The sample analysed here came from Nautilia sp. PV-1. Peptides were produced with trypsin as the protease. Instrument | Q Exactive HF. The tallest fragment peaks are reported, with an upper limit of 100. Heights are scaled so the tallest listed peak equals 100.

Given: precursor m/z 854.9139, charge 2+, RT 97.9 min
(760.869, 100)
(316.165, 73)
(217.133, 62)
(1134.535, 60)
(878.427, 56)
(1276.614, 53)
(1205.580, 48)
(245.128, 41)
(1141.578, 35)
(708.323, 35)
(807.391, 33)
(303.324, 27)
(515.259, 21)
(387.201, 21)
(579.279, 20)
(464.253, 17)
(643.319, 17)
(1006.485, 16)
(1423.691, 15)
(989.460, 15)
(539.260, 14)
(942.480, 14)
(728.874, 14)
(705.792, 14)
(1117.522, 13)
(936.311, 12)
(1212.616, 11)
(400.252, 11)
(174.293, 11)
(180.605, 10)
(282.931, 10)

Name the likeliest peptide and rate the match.
STPFAAQQAVEDVM(ox)AK - 0.99

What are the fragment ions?
760.87: y14^2+
316.17: int(PFA)
217.13: int(PF-28)
1134.54: y10
878.43: y8
1276.61: y12
1205.58: y11
245.13: int(PF)
1141.58: y11-64
708.32: y6
807.39: y7
515.26: int(PFAAQ)
387.20: int(PFAA)
579.28: y5
464.25: y4
643.32: int(PFAAQQ)
1006.49: y9
1423.69: y13
989.46: y9-17
728.87: y14-64^2+
1117.52: y10-17
1212.62: y12-64
400.25: y4-64

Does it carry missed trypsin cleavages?
No.

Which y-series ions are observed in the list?
y4, y5, y6, y7, y8, y9, y10, y11, y12, y13 and y14.

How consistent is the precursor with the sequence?
From the calculated m/z, 854.9142, an error of -0.3 ppm follows.